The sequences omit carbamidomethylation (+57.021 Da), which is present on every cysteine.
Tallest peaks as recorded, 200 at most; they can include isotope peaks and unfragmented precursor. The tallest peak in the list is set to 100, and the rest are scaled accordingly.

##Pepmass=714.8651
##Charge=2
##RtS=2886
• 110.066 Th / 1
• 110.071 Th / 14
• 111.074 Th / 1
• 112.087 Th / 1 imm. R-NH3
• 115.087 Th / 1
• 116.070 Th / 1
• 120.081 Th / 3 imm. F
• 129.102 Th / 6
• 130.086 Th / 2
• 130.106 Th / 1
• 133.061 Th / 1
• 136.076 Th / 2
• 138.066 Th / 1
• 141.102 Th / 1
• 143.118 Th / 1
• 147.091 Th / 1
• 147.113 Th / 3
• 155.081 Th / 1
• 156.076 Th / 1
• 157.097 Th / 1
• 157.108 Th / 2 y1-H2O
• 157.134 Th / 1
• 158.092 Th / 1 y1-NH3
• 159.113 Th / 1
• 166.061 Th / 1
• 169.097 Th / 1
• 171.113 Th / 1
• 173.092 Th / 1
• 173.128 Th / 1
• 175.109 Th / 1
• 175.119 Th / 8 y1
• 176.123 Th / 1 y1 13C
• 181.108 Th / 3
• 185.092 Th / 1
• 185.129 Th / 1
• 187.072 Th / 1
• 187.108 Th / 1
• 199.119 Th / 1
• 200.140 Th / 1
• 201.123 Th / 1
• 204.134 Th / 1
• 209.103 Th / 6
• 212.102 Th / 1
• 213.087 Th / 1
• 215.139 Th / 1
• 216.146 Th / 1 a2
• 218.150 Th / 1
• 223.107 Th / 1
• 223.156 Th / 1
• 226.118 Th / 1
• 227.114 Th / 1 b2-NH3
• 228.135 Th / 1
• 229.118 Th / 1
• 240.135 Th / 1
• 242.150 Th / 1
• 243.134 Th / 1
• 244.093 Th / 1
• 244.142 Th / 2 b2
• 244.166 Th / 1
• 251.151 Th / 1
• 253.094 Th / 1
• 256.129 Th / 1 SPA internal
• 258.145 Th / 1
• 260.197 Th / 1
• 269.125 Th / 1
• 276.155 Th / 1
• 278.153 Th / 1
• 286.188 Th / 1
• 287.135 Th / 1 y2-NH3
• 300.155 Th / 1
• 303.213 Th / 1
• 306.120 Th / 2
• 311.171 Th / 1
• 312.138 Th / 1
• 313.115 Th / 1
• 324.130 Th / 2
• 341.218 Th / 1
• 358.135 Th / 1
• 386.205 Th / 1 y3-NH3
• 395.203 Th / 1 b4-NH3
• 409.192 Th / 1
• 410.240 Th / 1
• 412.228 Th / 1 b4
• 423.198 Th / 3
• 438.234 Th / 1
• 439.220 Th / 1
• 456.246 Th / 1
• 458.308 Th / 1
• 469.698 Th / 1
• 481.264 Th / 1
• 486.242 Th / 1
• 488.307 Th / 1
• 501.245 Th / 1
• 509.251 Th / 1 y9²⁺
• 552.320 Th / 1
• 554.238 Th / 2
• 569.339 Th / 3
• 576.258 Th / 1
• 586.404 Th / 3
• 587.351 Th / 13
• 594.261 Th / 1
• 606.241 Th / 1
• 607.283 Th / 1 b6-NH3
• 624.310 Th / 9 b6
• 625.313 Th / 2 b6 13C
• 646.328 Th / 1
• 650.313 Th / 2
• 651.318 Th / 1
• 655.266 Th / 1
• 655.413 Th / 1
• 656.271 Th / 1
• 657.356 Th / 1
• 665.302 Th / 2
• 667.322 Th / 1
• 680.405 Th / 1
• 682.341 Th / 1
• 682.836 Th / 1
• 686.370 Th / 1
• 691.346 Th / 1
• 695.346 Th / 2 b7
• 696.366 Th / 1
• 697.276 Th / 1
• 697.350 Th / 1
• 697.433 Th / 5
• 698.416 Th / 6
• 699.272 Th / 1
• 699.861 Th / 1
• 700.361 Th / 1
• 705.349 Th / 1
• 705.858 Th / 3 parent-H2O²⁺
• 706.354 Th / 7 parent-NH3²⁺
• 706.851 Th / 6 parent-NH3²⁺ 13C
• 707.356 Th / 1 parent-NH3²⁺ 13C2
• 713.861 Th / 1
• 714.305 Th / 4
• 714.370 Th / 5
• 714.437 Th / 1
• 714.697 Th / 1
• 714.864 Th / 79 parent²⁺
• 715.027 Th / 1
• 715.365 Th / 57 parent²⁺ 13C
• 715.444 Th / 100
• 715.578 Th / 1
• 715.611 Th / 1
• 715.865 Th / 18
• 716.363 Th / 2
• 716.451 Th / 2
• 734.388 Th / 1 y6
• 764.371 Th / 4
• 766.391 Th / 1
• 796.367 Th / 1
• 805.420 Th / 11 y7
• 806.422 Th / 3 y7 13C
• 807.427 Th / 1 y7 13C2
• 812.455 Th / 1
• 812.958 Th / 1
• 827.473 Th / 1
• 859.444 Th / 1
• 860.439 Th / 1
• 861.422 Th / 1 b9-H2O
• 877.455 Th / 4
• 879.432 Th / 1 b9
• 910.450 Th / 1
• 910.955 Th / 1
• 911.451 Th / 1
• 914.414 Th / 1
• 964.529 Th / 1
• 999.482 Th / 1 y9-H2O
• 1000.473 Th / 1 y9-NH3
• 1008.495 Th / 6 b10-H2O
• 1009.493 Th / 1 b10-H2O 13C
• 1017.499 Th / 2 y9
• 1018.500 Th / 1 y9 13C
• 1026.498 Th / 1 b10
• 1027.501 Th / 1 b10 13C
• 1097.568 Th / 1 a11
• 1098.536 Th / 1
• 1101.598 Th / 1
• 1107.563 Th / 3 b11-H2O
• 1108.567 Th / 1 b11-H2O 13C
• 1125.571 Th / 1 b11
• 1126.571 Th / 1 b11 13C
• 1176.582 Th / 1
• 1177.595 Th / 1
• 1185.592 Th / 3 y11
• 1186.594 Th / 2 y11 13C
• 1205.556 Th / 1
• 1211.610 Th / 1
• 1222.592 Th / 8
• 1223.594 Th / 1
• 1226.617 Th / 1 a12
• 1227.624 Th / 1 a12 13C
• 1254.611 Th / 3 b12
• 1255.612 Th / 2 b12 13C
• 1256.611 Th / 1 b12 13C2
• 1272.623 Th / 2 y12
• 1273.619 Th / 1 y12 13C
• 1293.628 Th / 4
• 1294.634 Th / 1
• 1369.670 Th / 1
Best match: RSPAPDAPSFVER
Probability correct: 99%
Modifications: none
Theoretical neutral mass: 1427.7157 Da
Matched intensity: 44%
Cleavages seen: 9 of 12
Neutral mass: 1427.716 Da
Peptide ends: one end was not made by the enzyme
Residues the ladder does not order: P3-A4, P5-D6, P8-S9

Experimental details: The protease here was trypsin. Fragmentation was carried out by HCD, with Orbitrap Exploris 480 as the instrument.